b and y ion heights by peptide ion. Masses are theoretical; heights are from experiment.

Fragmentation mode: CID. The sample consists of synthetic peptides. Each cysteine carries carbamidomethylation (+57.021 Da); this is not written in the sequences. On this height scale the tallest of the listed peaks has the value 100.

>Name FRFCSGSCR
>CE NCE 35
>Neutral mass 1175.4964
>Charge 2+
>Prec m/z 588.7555
175.119		10.9 (y1+)
240.105		3.3 (y4++)
304.177		18.9 (b2+)
306.142		1.1 (b4++)
335.150		5.9 (y2+)
349.658		1.7 (b5++)
378.168		3.4 (b6++)
422.182		7.3 (y3+)
451.245		8.0 (b3+)
479.203		13.4 (y4+)
501.700		20.9 (b8++)
566.235		100.0 (y5+)
611.276		7.1 (b4+)
698.308		4.9 (b5+)
726.266		20.2 (y6+)
755.329		13.6 (b6+)
842.361		16.9 (b7+)
873.334		65.7 (y7+)
1002.392		16.4 (b8+)
1029.435		6.8 (y8+)

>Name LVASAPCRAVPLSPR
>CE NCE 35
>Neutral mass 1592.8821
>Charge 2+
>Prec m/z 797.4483
272.172		15.5 (y2+)
284.197		2.8 (b3+)
359.204		17.1 (y3+)
370.227		1.6 (y7++)
371.229		1.8 (b4+)
428.229		5.0 (b8++)
472.288		10.1 (y4+)
513.282		3.3 (b10++)
528.293		2.6 (y9++)
539.319		16.6 (b6+)
569.341		81.6 (y5+)
576.819		20.9 (y10++)
612.338		21.6 (y11++)
618.350		19.3 (b12++)
655.854		17.2 (y12++)
668.409		42.2 (y6+)
691.372		20.7 (y13++)
699.349		6.5 (b7+)
710.392		13.8 (b14++)
739.446		54.3 (y7+)
740.906		28.6 (y14++)
855.451		14.8 (b8+)
895.547		2.9 (y8+)
926.488		17.1 (b9+)
1025.556		100.0 (b10+)
1055.578		5.3 (y9+)
1122.609		4.2 (b11+)
1152.631		7.3 (y10+)
1223.668		6.4 (y11+)
1235.693		38.5 (b12+)
1310.700		0.5 (y12+)
1322.725		61.6 (b13+)
1381.737		3.6 (y13+)
1419.778		18.5 (b14+)
1480.805		2.4 (y14+)

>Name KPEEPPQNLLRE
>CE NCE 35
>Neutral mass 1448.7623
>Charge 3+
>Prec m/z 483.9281
148.060		5.2 (y1+)
209.126		1.8 (y3++)
226.155		10.5 (b2+)
265.668		2.7 (y4++)
291.150		3.7 (b5++)
304.162		18.4 (y2+)
322.690		17.2 (y5++)
339.676		16.0 (b6++)
355.198		3.5 (b3+)
403.706		65.7 (b7++)
417.246		100.0 (y3+)
435.246		24.0 (y7++)
460.727		41.8 (b8++)
484.240		1.0 (b4+)
517.269		70.6 (b9++)
530.330		28.2 (y4+)
548.293		2.9 (y9++)
573.811		7.0 (b10++)
581.293		21.9 (b5+)
612.815		1.1 (y10++)
644.373		80.8 (y5+)
651.862		33.1 (b11++)
661.341		4.3 (y11++)
678.346		6.4 (b6+)
772.431		5.1 (y6+)
806.404		9.8 (b7+)
869.484		1.8 (y7+)
920.447		3.5 (b8+)
966.537		0.3 (y8+)
1146.615		0.1 (b10+)

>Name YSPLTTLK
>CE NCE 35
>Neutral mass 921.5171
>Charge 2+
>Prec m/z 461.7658
147.113		0.5 (y1+)
251.103		39.2 (b2+)
260.197		0.6 (y2+)
288.192		0.2 (y5++)
336.718		82.6 (y6++)
348.155		0.1 (b3+)
361.245		2.1 (y3+)
380.234		0.7 (y7++)
562.287		0.4 (b5+)
575.376		1.7 (y5+)
663.335		0.3 (b6+)
672.429		100.0 (y6+)
759.461		3.4 (y7+)
776.419		0.6 (b7+)

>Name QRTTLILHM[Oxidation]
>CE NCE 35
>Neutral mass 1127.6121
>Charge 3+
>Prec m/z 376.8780
143.087		0.5 (b2++)
152.060		0.4 (y2++)
166.053		12.0 (y1+)
193.611		0.5 (b3++)
208.602		4.1 (y3++)
244.135		5.9 (b4++)
265.144		45.5 (y4++)
285.167		7.2 (b2+)
300.677		43.8 (b5++)
303.112		12.1 (y2+)
321.686		23.9 (y5++)
357.219		29.9 (b6++)
372.210		0.2 (y6++)
386.215		2.0 (b3+)
413.761		2.5 (b7++)
416.196		100.0 (y3+)
422.733		1.0 (y7++)
482.290		20.2 (b8++)
487.262		30.0 (b4+)
500.784		3.0 (y8++)
529.280		92.6 (y4+)
600.346		52.8 (b5+)
642.364		4.2 (y5+)
713.430		2.3 (b6+)
743.412		0.1 (y6+)
826.515		0.3 (b7+)
844.460		0.1 (y7+)

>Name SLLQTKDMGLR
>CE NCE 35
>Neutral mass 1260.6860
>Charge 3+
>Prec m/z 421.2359
173.116		23.7 (y3++)
175.119		0.7 (y1+)
201.123		14.8 (b2+)
238.636		0.9 (y4++)
288.203		0.6 (y2+)
296.150		1.1 (y5++)
314.207		2.9 (b3+)
336.208		4.2 (b6++)
345.224		5.9 (y3+)
360.197		1.8 (y6++)
393.721		3.7 (b7++)
410.721		5.8 (y7++)
442.266		1.0 (b4+)
459.242		2.1 (b8++)
474.750		13.6 (y8++)
476.265		3.6 (y4+)
487.752		0.2 (b9++)
531.292		100.0 (y9++)
543.314		1.0 (b5+)
544.294		1.3 (b10++)
587.834		2.5 (y10++)
591.292		5.7 (y5+)
671.409		1.0 (b6+)
719.387		0.1 (y6+)
786.436		1.3 (b7+)
820.435		0.4 (y7+)
917.476		0.1 (b8+)
974.498		0.1 (b9+)

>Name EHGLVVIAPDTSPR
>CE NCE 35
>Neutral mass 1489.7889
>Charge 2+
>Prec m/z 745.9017
267.109		5.0 (b2+)
272.172		1.8 (y2+)
324.130		6.6 (b3+)
359.204		2.3 (y3+)
372.188		0.3 (y7++)
410.240		0.7 (b8++)
437.214		11.4 (b4+)
460.251		41.8 (y4+)
478.264		0.3 (y9++)
516.280		0.4 (b10++)
527.798		0.2 (y10++)
536.283		30.6 (b5+)
575.278		8.9 (y5+)
584.340		0.2 (y11++)
610.320		1.4 (b12++)
635.351		33.7 (b6+)
658.846		0.3 (b13++)
672.331		78.7 (y6+)
681.380		4.8 (y13++)
743.368		0.8 (y7+)
748.435		14.6 (b7+)
819.472		40.2 (b8+)
856.452		84.4 (y8+)
916.525		0.5 (b9+)
955.521		100.0 (y9+)
1031.552		6.4 (b10+)
1054.589		47.3 (y10+)
1132.600		0.8 (b11+)
1167.673		4.4 (y11+)
1219.632		1.1 (b12+)
1224.695		27.4 (y12+)
1316.684		0.1 (b13+)

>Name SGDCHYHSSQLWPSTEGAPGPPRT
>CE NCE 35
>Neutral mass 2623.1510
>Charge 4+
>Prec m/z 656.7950
187.113		0.1 (y3++)
235.640		3.5 (y4++)
260.088		0.2 (b3+)
264.150		0.5 (y5++)
276.167		1.1 (y2+)
279.092		0.3 (b5++)
312.677		91.7 (y6++)
315.449		0.1 (b8+++)
344.459		0.4 (b9+++)
348.195		1.4 (y7++)
373.219		4.0 (y3+)
376.706		1.4 (y8++)
387.146		0.4 (b10+++)
420.118		0.3 (b4+)
429.153		0.9 (b7++)
441.227		0.9 (y9++)
470.272		17.8 (y4+)
491.751		1.6 (y10++)
516.185		0.9 (b9++)
527.294		16.3 (y5+)
535.267		0.6 (y11++)
548.228		3.3 (b14+++)
557.177		1.7 (b5+)
580.215		2.9 (b10++)
583.794		4.0 (y12++)
624.346		100.0 (y6+)
635.646		3.0 (y18+++)
643.932		24.6 (b17+++)
667.611		3.0 (b18+++)
676.833		1.2 (y13++)
695.383		1.6 (y7+)
718.969		8.1 (b20+++)
729.796		44.8 (b12++)
733.375		0.5 (y14++)
735.687		2.0 (y20+++)
751.320		0.9 (b21+++)
752.405		5.8 (y8+)
783.671		3.4 (b22+++)
789.031		1.4 (y21+++)
827.373		0.3 (y22+++)
835.705		1.8 (b23+++)
846.380		0.1 (y23+++)
857.299		0.9 (b7+)
872.363		6.1 (b15++)
881.448		1.4 (y9+)
884.437		1.5 (y17++)
936.884		6.7 (b16++)
944.332		1.5 (b8+)
952.966		0.4 (y18++)
965.395		37.2 (b17++)
1031.364		0.5 (b9+)
1034.498		0.1 (y19++)
1049.440		0.1 (b19++)
1069.527		0.4 (y11+)
1077.950		0.3 (b20++)
1126.477		0.1 (b21++)
1159.422		0.4 (b10+)
1272.506		0.7 (b11+)
1458.586		1.0 (b12+)